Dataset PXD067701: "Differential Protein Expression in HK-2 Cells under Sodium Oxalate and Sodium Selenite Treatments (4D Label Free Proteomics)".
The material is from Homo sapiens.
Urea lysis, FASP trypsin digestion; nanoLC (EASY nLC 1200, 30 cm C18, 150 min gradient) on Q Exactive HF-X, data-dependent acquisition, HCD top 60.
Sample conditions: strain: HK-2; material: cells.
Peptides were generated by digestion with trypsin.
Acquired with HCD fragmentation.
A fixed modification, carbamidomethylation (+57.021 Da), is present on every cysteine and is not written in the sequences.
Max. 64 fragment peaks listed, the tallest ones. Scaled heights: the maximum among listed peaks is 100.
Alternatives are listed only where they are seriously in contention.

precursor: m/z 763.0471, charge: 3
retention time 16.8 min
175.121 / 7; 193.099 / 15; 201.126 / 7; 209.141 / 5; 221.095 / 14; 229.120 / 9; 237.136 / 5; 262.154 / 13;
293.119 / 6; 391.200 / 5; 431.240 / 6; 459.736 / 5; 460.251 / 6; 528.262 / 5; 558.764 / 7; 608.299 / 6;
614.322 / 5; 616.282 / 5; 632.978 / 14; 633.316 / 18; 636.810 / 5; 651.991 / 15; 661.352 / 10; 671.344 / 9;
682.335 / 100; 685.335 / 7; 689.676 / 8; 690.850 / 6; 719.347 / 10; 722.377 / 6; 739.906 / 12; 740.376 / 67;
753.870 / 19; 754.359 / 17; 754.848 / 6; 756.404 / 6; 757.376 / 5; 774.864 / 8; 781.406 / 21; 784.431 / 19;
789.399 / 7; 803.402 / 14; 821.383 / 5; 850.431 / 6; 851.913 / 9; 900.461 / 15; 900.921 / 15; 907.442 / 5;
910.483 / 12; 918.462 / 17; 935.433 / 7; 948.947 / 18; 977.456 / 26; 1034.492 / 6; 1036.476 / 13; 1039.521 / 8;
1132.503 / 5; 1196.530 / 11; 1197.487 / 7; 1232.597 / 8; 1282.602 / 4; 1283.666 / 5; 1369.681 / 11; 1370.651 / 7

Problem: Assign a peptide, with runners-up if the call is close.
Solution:
- GYLGPPHQGPPMHHVPGHESR - 0.99

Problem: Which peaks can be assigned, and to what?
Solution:
| m/z | ion |
|---|---|
| 175.121 | y1 +R |
| 262.154 | y2 +S |
| 528.262 | y4 +HE |
| 682.335 | y6 +PG |
| 781.406 | y7 +V |
| 918.462 | y8 +H |
| 459.736 | y8++ |
| 690.850 | y12++ |
| 719.347 | y13++ +G |
| 948.947 | y17++ |
| 651.991 | y18+++ +G |
| 221.095 | b2 +GY |
| 391.200 | b4 +LG |
| 722.377 | b7 +PPH |
| 850.431 | b8 +Q |
| 907.442 | b9 +G |
| 1232.597 | b12 +PPM |
| 1369.681 | b13 +H |
| 685.335 | b13++ |
| 753.870 | b14++ +H |
| 803.402 | b15++ +V |
| 851.913 | b16++ +P |
| 900.461 | y8-H2O |
| 633.316 | y11-H2O++ |
| 774.864 | y14-NH3++ |
| 608.299 | b12-NH3++ |
| 193.099 | a2 |
| 757.376 | parent-NH3+++ |
| 209.141 | internal-HV-CO |
| 237.136 | internal-HV |